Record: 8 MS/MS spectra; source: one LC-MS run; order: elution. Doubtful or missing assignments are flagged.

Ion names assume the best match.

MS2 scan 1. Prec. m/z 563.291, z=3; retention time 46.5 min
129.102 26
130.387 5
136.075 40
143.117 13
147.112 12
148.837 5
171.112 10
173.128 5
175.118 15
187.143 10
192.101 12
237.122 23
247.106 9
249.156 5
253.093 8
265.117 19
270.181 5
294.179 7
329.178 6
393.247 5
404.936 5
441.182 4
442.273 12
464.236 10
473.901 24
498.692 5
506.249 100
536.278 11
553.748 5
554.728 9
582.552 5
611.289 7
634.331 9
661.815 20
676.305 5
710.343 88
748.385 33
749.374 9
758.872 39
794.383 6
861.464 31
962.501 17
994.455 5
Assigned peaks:
175.118,y1 +R
536.278,y4 +PYT
611.289,y10++
661.815,y11++ +T
710.343,y12++ +P
473.901,y12+++
758.872,y13++ +P
506.249,y13+++
794.383,y14++ +A
171.112,b2 +VA
143.117,a2
136.075,imm Y
Best hit: VAPPTVEGRDEPYTR at M+1 (prob. 0.99)
Backbone bonds with an ion: 7 of 14

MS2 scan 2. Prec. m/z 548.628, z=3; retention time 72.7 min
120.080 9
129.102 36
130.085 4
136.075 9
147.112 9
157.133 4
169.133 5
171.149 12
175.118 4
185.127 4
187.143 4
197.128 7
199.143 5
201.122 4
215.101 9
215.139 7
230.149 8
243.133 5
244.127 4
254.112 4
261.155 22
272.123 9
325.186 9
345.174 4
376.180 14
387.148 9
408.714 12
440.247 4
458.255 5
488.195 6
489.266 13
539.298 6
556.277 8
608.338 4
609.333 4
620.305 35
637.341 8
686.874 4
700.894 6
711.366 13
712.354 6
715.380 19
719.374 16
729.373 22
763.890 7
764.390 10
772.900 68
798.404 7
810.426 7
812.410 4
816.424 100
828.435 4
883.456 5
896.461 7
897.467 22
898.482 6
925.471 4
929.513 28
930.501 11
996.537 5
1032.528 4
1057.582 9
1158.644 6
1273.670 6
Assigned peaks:
147.112,y1 +K
261.155,y3 +GG
376.180,y4 +D
489.266,y5 +L
620.305,y6 +M
719.374,y7 +V
816.424,y8 +P
408.714,y8++
929.513,y9 +L
1158.644,y11 +TK
1273.670,y12 +D
637.341,y12++
686.874,y13++ +V
458.255,y13+++
715.380,y14++ +G
772.900,y15++ +N[Deamidated]
215.101,b2 +VN[Deamidated]
272.123,b3 +G
828.435,b8
129.102,y1-H2O
130.085,y1-NH3
798.404,y8-H2O
763.890,y15-H2O++
764.390,y15-NH3++
254.112,b3-H2O
810.426,b8-H2O
712.354,b14-NH3++
244.127,a3
169.133,internal PV-CO
197.128,internal PV
230.149,internal TK
345.174,internal DTK
387.148,internal N[Deamidated]GVD
556.277,internal PVMLD
Best hit: VN[Deamidated]GVDTKLPVMLDGGK (prob. 0.99)
Backbone bonds with an ion: 13 of 15

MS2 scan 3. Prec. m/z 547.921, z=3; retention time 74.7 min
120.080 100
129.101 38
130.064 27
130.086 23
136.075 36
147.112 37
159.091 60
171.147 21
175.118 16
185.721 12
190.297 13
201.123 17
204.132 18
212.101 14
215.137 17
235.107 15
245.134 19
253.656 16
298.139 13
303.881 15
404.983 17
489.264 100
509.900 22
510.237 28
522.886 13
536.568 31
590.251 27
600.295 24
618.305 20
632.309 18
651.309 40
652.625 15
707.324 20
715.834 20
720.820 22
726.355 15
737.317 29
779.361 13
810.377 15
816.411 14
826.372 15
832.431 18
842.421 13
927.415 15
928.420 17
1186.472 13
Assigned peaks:
147.112,y1 +K
204.132,y2 +G
489.264,y5 +PST
245.134,y5++
826.372,y7 +WE[Cation:Na]
927.415,y8 +T
651.309,y12++
715.834,y13++ +E
212.101,b2 +NP
129.101,y1-H2O
130.086,y1-NH3
707.324,y13-NH3++
120.080,imm F
159.091,imm W
928.420,y8 isotope
Best hit: NPEGAVFTWEPSTGK, carrying a sodium ion in place of a proton (+21.982 Da) at an undetermined site (prob. 0.90)

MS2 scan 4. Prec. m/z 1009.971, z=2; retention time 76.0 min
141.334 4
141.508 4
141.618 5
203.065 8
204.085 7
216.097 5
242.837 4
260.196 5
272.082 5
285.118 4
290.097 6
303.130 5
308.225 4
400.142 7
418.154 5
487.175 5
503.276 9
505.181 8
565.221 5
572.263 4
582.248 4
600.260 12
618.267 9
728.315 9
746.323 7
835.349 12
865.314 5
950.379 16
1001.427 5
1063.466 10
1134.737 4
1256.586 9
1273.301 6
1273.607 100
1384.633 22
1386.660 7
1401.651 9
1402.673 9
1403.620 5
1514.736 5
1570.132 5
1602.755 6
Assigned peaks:
260.196,y2 +IK
503.276,y4 +NE
835.349,y7 +C[Carbamidomethyl]GD
950.379,y8 +D
1063.466,y9 +L
1273.607,y11 +PL
1514.736,y13 +LQ
203.065,b2 +SD
290.097,b3 +S
418.154,b4 +Q
505.181,b5 +S
618.267,b6 +L
746.323,b7 +Q
1401.651,b13
1256.586,y11-NH3
1384.633,y12-NH3
272.082,b3-H2O
400.142,b4-H2O
487.175,b5-H2O
600.260,b6-H2O
728.315,b7-H2O
216.097,internal SQ
Best hit: SDSQSLQPLLDC[Carbamidomethyl]GDNEIK (prob. 0.99)
Backbone bonds with an ion: 12 of 17

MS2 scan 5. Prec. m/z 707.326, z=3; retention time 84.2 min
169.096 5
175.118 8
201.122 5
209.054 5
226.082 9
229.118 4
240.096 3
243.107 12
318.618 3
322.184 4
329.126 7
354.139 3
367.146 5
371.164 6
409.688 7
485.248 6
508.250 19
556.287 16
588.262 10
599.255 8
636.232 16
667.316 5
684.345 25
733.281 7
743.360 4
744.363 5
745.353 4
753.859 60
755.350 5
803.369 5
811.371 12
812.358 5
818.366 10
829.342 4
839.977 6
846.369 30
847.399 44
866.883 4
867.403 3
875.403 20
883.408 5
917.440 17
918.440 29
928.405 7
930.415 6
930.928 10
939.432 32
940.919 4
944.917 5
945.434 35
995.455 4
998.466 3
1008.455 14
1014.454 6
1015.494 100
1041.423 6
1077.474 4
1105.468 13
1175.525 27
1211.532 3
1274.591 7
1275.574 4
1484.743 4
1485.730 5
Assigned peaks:
175.118,y1 +R
322.184,y2 +F
485.248,y3 +Y
556.287,y4 +A
684.345,y5 +Q
847.399,y6 +Y
918.440,y7 +A
1015.494,y8 +P
508.250,y8++
1175.525,y9 +C[Carbamidomethyl]
588.262,y9++
1274.591,y10 +V
1484.743,y12 +PL
811.371,y13++ +D[Cation:Na]
875.403,y14++ +Q
939.432,y15++ +Q
243.107,b2 +NQ
371.164,b3 +Q
636.232,b5 +QD[Cation:Na]
733.281,b6 +P
846.369,b7 +L
945.434,b8 +V
1105.468,b9 +C[Carbamidomethyl]
667.316,y5-NH3
998.466,y8-NH3
866.883,y14-NH3++
930.415,y15-H2O++
930.928,y15-NH3++
226.082,b2-NH3
354.139,b3-NH3
829.342,b7-NH3
928.405,b8-NH3
917.440,a8
1077.474,a9
169.096,internal PA
329.126,internal C[Carbamidomethyl]PA
Best hit: NQQQDPLVC[Carbamidomethyl]PAYQAYFR plus a sodium ion in place of a proton (+21.982 Da), site not determined (prob. 0.90)

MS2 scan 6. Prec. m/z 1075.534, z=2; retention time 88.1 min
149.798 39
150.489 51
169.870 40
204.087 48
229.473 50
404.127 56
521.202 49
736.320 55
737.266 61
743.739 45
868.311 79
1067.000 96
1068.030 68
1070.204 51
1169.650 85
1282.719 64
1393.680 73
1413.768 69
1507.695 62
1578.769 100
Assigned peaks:
521.202,y5
737.266,y7 +SE
868.311,y8 +M
1169.650,b12
1282.719,b13 +I
1413.768,b14 +M
1067.000,precursor-NH3++
Best hit: LSGKPTNVSVSVIMSEGDGIC[Carbamidomethyl] (prob. 0.60)

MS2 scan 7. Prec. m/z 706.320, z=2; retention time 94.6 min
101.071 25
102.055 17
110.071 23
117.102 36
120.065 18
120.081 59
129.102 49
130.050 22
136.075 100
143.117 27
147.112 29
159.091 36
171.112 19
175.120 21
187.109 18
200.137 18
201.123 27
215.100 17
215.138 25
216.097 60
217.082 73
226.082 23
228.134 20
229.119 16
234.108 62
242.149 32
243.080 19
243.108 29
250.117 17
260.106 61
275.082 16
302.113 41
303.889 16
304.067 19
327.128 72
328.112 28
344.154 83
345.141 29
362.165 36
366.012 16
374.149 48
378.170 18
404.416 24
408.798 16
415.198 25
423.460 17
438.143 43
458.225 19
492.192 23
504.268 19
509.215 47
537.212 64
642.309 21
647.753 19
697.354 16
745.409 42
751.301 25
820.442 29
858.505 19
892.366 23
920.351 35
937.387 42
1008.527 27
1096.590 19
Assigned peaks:
120.065,y1 +T
234.108,y2 +N
362.165,y3 +Q
260.106,b2 +VC[Carbamidomethyl]
374.149,b3 +N
537.212,b4 +Y
751.301,b6 +VD
937.387,b7 +W
102.055,y1-H2O
216.097,y2-H2O
217.082,y2-NH3
344.154,y3-H2O
345.141,y3-NH3
458.225,y4-NH3
920.351,b7-NH3
509.215,a4
415.198,internal DWI
438.143,internal C[Carbamidomethyl]NY
101.071,imm Q
136.075,imm Y
159.091,imm W
Best hit: VC[Carbamidomethyl]NYVDWIQNT (prob. 0.99)
Backbone bonds with an ion: 8 of 10

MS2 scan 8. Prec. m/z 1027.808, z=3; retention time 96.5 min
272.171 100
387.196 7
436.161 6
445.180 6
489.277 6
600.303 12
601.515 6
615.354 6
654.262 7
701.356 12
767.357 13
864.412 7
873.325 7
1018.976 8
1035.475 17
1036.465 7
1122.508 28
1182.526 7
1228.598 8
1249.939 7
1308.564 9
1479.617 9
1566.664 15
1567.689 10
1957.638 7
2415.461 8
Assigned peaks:
272.171,y2 +PR
387.196,y3 +D
600.303,y6 +GGV
701.356,y7 +T
864.412,y8 +Y
1035.475,y10 +GN
1122.508,y11 +S
1308.564,y12 +W
1566.664,y15 +SGN
615.354,b6
445.180,internal SGNW
Best hit: VLSAMINGNDDN[Deamidated]GVISGNWSGNYTGGVDPR at M+1 (prob. 0.40); or VLSAMIN[Deamidated]GNDDNGVISGNWSGNYTGGVDPR at M+1 (prob. 0.35); or VLSAMINGN[Deamidated]DDNGVISGNWSGNYTGGVDPR at M+1 (prob. 0.10)

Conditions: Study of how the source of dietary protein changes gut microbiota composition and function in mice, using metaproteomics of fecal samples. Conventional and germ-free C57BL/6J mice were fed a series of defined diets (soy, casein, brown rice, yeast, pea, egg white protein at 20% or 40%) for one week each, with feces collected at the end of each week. Recorded for this sample: strain: C57BL/6J; material: feces; treatment: 20% casein protein diet. Enzymatic digestion was performed using trypsin. Spectra were recorded on Q Exactive HF using HCD fragmentation.